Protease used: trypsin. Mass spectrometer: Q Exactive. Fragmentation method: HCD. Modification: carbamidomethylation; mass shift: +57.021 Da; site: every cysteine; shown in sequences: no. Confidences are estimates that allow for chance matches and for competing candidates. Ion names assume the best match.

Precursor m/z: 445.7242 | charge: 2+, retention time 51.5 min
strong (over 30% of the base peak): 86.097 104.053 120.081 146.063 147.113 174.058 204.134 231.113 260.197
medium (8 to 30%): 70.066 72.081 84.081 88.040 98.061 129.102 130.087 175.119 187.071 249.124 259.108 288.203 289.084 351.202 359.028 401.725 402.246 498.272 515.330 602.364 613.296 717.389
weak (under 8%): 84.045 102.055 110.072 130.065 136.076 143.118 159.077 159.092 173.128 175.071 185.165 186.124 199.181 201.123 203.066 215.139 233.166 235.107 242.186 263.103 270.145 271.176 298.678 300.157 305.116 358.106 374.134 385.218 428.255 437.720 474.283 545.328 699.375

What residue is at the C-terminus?
R, that is, arginine.

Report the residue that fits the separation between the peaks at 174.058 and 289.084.
That is a gap of 115.026, so it matches aspartate (D) (residue mass 115.027).

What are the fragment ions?
* 175.119 = y(1)
* 288.203 = y(2)
* 402.246 = y(3)
* 515.330 = y(4)
* 602.364 = y(5)
* 717.389 = y(6)
* 174.058 = b(1)
* 289.084 = b(2)
* 271.176 = y(2)-NH3
* 385.218 = y(3)-NH3
* 699.375 = y(6)-H2O
* 358.106 = b(3)-H2O
* 146.063 = a(1)
* 86.097 = immonium L/I
* 88.040 = immonium D
* 104.053 = immonium M

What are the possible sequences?
1. (ac)-MDSINLR [99%]

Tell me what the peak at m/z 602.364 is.
At m/z 602.364 the ion is y(5), which denotes the last 5 residues (SINLR), charge 1+.

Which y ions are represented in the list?
y1, y2, y3, y4, y5 and y6.

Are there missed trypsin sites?
Zero missed sites.

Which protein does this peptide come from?
CAAX prenyl protease (PSYICH_LOCUS4900, A0A9P0CI65), residues 1 to 7.